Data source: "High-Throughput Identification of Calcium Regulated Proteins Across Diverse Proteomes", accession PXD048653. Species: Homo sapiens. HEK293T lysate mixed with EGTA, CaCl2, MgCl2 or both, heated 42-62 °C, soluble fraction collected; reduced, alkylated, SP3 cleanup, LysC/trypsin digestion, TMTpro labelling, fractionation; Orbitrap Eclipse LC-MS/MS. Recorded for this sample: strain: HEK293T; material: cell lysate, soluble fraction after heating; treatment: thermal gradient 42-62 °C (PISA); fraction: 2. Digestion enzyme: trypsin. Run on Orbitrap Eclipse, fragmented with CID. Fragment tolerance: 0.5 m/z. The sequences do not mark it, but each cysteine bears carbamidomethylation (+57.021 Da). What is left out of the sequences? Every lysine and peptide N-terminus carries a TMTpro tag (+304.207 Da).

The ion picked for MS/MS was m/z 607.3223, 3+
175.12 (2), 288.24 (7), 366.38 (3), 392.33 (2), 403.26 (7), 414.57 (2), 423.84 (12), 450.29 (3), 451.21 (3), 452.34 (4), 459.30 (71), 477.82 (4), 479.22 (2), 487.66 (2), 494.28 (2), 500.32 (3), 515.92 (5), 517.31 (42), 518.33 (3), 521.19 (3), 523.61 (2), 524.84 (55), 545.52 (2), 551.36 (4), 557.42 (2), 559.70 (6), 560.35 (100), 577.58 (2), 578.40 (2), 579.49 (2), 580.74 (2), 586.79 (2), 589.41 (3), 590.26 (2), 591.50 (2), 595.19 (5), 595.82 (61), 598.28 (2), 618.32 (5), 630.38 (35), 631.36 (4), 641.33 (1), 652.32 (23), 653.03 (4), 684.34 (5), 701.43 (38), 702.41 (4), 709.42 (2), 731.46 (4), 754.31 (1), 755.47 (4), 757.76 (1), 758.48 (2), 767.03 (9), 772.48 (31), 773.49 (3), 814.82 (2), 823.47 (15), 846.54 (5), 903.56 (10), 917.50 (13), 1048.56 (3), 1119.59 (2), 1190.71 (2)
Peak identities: 288.24 (y2); 392.33 (b1); 403.26 (y3); 423.84 (b5(2+)); 452.34 (y8(2+)); 459.30 (b6(2+)); 500.32 (y4-NH3); 515.92 (b7-H2O(2+)); 517.31 (y4); 518.33 (y4 13C); 524.84 (b7(2+)); 551.36 (b8-H2O(2+)); 560.35 (b8(2+)); 586.79 (b9-H2O(2+)); 595.82 (b9(2+)); 618.32 (b3); 630.38 (y5); 631.36 (y5 13C); 652.32 (b10(2+)); 684.34 (y6-NH3); 701.43 (y6); 702.41 (y6 13C); 731.46 (b4); 755.47 (y7-NH3); 767.03 (b12(2+)); 772.48 (y7); 773.49 (y7 13C); 823.47 (b13(2+)); 846.54 (b5); 903.56 (y8); 917.50 (b6); 1048.56 (b7); 1119.59 (b8)
Rank 1: SPELDAMAALNDIR
Assignment confidence: confident, 99%
Modifications: only the fixed ones
Elemental formula: C71[13C]7H131N19[15N]2O26S
Calculated mass: 1818.9470 Da
Precursor mass error: -1.1 ppm
Matched intensity: 89%
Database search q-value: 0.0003
Source protein: N-chimaerin (CHN1, P15882)
Observed mass: 1818.945 Da